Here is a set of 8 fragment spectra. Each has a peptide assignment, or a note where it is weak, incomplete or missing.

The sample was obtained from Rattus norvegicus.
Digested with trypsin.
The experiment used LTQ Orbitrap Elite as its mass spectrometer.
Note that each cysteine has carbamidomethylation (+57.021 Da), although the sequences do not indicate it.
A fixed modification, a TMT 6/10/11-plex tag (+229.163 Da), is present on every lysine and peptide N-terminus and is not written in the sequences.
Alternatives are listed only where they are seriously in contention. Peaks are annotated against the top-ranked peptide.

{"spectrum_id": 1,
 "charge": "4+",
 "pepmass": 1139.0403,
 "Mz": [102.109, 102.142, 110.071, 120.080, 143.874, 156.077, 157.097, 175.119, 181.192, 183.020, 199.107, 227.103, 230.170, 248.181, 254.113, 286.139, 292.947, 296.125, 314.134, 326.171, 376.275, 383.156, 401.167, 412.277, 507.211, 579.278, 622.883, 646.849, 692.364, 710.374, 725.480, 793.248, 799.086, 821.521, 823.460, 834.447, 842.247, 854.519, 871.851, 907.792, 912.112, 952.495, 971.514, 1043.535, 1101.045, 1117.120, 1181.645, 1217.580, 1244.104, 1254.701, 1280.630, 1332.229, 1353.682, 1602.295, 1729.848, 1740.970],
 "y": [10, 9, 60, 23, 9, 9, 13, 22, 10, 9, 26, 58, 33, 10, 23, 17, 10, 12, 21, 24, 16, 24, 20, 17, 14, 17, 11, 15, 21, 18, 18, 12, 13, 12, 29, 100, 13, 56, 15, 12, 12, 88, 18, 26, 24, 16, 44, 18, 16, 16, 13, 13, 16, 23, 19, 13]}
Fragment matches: immonium H (110.071), immonium F (120.080), y_1 (175.119), internal-EP-CO (199.107), internal-EP (227.103), tag ion (230.170), internal-GDL (286.139), internal-EPS-H2O (296.125), internal-EPS (314.134), internal-DLP (326.171), internal-EPSS (401.167), b_2-H3PO4 (412.277), b_3-H2O (579.278), y_11-H2O++ (646.849), b_4-H2O (692.364), b_4 (710.374), b_5-H3PO4 (725.480), b_5 (823.460), y_7 (834.447), b_6-H3PO4 (854.519), b_6 (952.495), y_8 (971.514), y_19++ (1101.045), y_10 (1181.645), b_10-H3PO4 (1254.701)
Match: S(ph)ISLLEPSSEPESTTEAGDLPEVFSSDEEPLHPFSQLSR, 85% or something else, 15%
Calculated mass: 4552.1261 Da
Precursor error: +1.3 ppm
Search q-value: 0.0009
Source protein: Protein phosphatase Slingshot homolog 3 (Ssh3, Q5XIS1)
Residues the ladder does not order: S1-L4, P7-L20, P21-E29, P30-L31, P33-S38

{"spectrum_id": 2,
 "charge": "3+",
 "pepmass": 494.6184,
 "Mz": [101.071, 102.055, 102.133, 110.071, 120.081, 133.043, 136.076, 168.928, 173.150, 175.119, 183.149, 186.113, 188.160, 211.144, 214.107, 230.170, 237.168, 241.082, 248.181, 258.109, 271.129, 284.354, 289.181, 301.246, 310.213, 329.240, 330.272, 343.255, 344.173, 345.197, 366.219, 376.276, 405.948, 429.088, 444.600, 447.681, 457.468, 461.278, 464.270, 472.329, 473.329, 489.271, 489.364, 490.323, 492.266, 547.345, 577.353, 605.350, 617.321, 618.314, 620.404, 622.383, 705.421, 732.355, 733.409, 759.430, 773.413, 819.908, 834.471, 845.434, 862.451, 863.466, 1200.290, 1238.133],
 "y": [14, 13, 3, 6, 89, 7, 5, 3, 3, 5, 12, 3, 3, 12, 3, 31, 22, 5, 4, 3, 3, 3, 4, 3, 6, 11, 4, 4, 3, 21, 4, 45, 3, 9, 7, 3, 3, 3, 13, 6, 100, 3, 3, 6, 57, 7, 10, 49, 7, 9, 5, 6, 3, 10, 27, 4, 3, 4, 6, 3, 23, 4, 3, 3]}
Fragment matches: immonium Q (101.071), immonium E (102.055), immonium F (120.081), tag ion (230.170), y_2++ (237.168), internal-QE (258.109), b_1 (345.197), y_4-H2O++ (366.219), y_1 (376.276), a_2 (464.270), y_2 (473.329), b_2 (492.266), a_3 (577.353), b_3 (605.350), b_4 (733.409), b_5 (862.451)
Match: DFIQEFPK, 99%
Calculated mass: 1480.8332 Da
Precursor error: +0.1 ppm
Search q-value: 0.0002
Source protein: Cytosolic Fe-S cluster assembly factor NUBP2 (Nubp2, Q68FS1)
Residues the ladder does not order: none

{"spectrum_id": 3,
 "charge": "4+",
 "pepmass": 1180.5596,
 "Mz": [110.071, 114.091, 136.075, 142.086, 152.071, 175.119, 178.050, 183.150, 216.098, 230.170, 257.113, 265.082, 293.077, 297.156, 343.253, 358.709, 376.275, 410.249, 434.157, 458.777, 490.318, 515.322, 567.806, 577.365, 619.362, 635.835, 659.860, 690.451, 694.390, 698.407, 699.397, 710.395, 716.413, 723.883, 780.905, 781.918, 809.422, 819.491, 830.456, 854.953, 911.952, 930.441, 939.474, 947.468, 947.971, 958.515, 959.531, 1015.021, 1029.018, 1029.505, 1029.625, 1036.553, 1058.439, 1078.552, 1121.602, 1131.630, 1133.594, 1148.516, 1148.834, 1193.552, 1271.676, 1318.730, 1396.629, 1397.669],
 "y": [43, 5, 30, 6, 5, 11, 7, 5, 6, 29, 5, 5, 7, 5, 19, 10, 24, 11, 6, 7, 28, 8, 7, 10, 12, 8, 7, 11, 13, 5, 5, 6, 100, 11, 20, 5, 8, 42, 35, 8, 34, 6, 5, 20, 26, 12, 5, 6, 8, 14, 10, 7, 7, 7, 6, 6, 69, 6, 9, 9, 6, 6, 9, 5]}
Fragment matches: immonium H (110.071), immonium Y (136.075), internal-NT (216.098), tag ion (230.170), b_1 (343.253), y_4++ (358.709), y_1 (376.275), b_5++ (410.249), b_6++ (458.777), y_2 (490.318), b_7++ (515.322), b_3 (577.365), y_3 (619.362), b_9++ (659.860), b_4 (690.451), y_4-H2O (698.407), y_4 (716.413), b_10++ (723.883), b_11++ (780.905), b_5 (819.491), y_5 (830.456), b_13++ (911.952), b_14++ (947.468), b_14++ 13C (947.971), y_6 (958.515), b_7 (1029.625), y_9 (1396.629)
Match: LPHLEPICEQNFDAYVNTLTDMYSNQDCYQNPENK, 99%
Calculated mass: 4718.1769 Da
Precursor error: +6.9 ppm
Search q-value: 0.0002
Source protein: Myelin transcription factor 1 (Myt1, A0ABK0LH20)
Residues the ladder does not order: P2-H3, C8-E9, F12-D13, Y15-Q26, D27-Y29

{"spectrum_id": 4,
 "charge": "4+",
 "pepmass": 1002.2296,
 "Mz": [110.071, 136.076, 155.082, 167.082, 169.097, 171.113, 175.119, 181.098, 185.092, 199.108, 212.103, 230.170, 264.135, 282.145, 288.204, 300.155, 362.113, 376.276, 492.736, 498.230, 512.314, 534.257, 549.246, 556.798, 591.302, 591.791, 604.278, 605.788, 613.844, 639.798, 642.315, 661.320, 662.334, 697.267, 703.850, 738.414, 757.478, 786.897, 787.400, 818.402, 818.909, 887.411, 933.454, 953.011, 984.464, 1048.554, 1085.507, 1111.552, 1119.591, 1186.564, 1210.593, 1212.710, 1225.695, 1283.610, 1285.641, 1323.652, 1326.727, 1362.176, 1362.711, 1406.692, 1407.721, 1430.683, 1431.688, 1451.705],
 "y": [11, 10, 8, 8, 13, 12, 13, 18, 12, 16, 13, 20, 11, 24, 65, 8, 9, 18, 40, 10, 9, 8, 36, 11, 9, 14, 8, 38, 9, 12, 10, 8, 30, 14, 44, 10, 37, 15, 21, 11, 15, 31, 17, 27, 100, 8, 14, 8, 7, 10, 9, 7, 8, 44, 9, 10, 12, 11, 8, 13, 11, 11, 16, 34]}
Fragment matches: immonium Y (136.076), internal-PG (155.082), internal-SP-H2O (167.082), internal-PA (169.097), internal-TP-CO (171.113), y_1 (175.119), internal-TP-H2O (181.098), internal-SP (185.092), internal-TP (199.108), internal-PN (212.103), tag ion (230.170), internal-PTT-H2O (282.145), y_2 (288.204), internal-PTT (300.155), y_8++ (492.736), b_3-H3PO4 (512.314), y_9-H2O++ (534.257), b_7++ (549.246), b_8-H3PO4++ (556.798), b_8++ (605.788), y_11++ (642.315), y_5 (661.320), b_9++ (662.334), internal-PPEEED (697.267), b_10-H2O++ (703.850), b_12++ (818.402), b_12++ 13C (818.909), y_7 (887.411), y_8 (984.464), y_9 (1085.507), y_10 (1186.564), y_11 (1283.610), b_9 (1323.652), b_10-H3PO4 (1326.727), b_10-H2O (1406.692), y_13 (1451.705)
Match: RGS(ph)ETEQLLTPNPGYGTQAGTSPAPTTPPEEEDLR, 55% or RGSET(ph)EQLLTPNPGYGTQAGTSPAPTTPPEEEDLR, 35%
Source protein: Mucolipin TRP cation channel 1 (Mcoln1, D3ZRF9)

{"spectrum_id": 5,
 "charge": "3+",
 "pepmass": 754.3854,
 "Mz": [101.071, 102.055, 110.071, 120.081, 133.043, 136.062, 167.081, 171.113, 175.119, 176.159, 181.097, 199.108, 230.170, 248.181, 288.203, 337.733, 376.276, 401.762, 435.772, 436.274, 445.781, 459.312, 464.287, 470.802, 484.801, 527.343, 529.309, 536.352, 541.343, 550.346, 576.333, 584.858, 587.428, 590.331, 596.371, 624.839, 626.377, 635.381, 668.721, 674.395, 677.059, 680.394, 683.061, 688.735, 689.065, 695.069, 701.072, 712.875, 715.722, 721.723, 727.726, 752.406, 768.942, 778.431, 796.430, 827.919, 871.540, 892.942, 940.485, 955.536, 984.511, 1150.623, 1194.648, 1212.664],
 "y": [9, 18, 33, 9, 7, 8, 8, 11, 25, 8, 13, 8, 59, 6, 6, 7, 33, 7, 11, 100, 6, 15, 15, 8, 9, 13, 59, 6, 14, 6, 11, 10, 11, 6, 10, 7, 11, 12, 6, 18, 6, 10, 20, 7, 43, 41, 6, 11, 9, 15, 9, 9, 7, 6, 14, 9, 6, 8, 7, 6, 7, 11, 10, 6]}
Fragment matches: immonium Q (101.071), y_1 (175.119), tag ion (230.170), y_2 (288.203), b_2++ (337.733), b_3++ (401.762), b_4-H3PO4++ (436.274), b_5-H3PO4++ (484.801), y_5 (529.309), b_6-H3PO4++ (541.343), b_7-H3PO4++ (584.858), b_6++ (590.331), b_7-H2O++ (624.839), b_8-H3PO4++ (635.381), precursor-H3PO4+++ (721.723), y_8-H3PO4 (796.430), b_4-H3PO4 (871.540), y_10-H3PO4 (984.511), y_12-H3PO4 (1194.648)
Match: SKQS(ph)PISTPTS(ph)PGSLR, 90% or SKQS(ph)PISTPT(ph)SPGSLR, 10%
Calculated mass: 2260.1271 Da
Precursor error: +3.2 ppm
Source protein: Neuronal migration protein doublecortin (Dcx, Q9ESI7)
Residues the ladder does not order: S1-K2, S4-I6, S7-S11, P12-S14

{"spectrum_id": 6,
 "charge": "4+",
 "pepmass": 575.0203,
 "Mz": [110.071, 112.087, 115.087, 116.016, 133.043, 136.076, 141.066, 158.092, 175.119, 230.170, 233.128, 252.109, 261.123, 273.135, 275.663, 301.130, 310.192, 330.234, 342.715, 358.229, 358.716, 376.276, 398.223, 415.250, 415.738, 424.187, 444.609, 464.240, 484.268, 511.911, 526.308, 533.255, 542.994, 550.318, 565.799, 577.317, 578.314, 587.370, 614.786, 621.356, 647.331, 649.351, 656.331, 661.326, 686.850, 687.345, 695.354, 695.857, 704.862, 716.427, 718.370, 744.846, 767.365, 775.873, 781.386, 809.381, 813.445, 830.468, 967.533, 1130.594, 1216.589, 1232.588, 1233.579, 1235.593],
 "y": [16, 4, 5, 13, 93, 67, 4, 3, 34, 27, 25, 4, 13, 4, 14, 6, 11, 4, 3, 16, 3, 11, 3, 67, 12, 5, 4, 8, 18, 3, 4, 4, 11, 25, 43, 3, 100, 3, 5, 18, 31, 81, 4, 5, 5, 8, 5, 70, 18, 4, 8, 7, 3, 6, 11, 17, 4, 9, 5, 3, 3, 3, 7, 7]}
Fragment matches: immonium H (110.071), immonium R-NH3 (112.087), immonium C(cam) (133.043), immonium Y (136.076), y_1-NH3 (158.092), y_1 (175.119), tag ion (230.170), internal-PY-CO (233.128), internal-HN (252.109), internal-PY (261.123), internal-YH-CO (273.135), internal-YH (301.130), a_1 (330.234), b_1 (358.229), y_4-H3PO4++ (358.716), b_2-NH3 (398.223), b_2 (415.250), y_5-H3PO4++ (415.738), internal-PYY (424.187), y_6-H3PO4++ (484.268), y_6++ (533.255), a_3 (550.318), y_7-H3PO4++ (565.799), b_3 (578.314), y_7++ (614.786), a_4 (621.356), y_8-H3PO4++ (647.331), b_4 (649.351), y_9-H3PO4++ (695.857), y_4-H3PO4 (716.427), y_9++ (744.846), y_10-H3PO4++ (775.873), a_5 (781.386), b_5 (809.381), y_5-H3PO4 (830.468), y_6-H3PO4 (967.533), y_7-H3PO4 (1130.594)
Match: QGYACPYYHNS(ph)KDR, 99%
Calculated mass: 2296.0502 Da
Precursor error: +0.8 ppm
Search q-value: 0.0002
Source protein: Unk zinc finger (Unk, D3ZV40)
Residues the ladder does not order: P6-Y7, H9-D13

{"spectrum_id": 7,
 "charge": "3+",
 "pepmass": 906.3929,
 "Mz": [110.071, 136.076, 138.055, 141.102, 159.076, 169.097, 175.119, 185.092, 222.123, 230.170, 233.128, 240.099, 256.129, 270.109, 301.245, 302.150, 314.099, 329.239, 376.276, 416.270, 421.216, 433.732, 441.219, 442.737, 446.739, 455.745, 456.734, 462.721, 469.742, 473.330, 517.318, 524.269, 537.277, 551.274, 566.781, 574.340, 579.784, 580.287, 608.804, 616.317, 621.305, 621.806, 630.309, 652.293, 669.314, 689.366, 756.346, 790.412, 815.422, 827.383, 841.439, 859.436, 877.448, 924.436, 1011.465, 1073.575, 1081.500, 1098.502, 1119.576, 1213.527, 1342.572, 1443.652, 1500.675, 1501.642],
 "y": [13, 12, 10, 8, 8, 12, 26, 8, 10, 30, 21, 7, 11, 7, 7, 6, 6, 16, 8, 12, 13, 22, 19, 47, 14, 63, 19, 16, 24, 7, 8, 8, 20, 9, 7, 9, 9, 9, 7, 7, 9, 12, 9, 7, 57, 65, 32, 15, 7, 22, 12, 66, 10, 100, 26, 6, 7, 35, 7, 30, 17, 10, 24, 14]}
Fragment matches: immonium H (110.071), immonium Y (136.076), internal-PA-CO (141.102), internal-TG (159.076), internal-PA (169.097), y_1 (175.119), internal-SP (185.092), tag ion (230.170), internal-SPA (256.129), a_1 (301.245), b_1 (329.239), b_2 (416.270), y_3 (441.219), y_8++ (462.721), b_3 (517.318), b_4 (574.340), y_5-NH3 (652.293), y_5 (669.314), b_5 (689.366), y_6 (756.346), b_6 (790.412), y_7 (827.383), b_7-H2O (859.436), b_7 (877.448), y_8 (924.436), y_9 (1011.465), y_10 (1098.502), y_11 (1213.527), y_12 (1342.572)
Match: VSTGDTSPYGT(ph)EDSSPASPMHER, 50% or VSTGDTS(ph)PYGTEDSSPASPMHER, 30% or VSTGDTSPY(ph)GTEDSSPASPMHER, 20%

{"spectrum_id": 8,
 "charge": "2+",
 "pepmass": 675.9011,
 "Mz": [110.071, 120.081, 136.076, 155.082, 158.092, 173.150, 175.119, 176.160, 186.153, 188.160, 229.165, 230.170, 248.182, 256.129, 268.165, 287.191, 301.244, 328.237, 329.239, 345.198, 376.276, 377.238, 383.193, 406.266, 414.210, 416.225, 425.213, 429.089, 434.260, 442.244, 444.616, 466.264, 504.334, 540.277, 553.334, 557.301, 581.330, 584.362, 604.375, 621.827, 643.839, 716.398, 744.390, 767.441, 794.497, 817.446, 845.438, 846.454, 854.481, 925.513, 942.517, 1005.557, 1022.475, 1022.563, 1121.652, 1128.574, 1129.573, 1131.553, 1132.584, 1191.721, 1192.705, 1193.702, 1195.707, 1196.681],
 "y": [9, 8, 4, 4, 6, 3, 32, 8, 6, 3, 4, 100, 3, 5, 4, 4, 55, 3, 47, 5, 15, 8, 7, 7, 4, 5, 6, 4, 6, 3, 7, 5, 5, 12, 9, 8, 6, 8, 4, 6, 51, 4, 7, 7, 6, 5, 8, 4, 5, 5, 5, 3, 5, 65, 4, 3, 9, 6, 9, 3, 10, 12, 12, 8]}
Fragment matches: y_1-NH3 (158.092), y_1 (175.119), tag ion (230.170), internal-PAS (256.129), internal-LPG (268.165), a_1 (301.244), b_1 (329.239), internal-PGLD (383.193), y_4-H2O (442.244), internal-PASPL (466.264), y_5-NH3 (540.277), y_5 (557.301), b_4 (584.362), y_7 (767.441), b_6 (794.497), y_8 (854.481), y_9 (925.513), y_10 (1022.563)
Match: VPASPLPGLDR, 99%
Calculated mass: 1349.7870 Da
Precursor error: +0.5 ppm
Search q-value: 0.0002
Source protein: Serine/threonine-protein kinase MARK2 (Mark2, O08679)
Residues the ladder does not order: P5-L6, P7-D10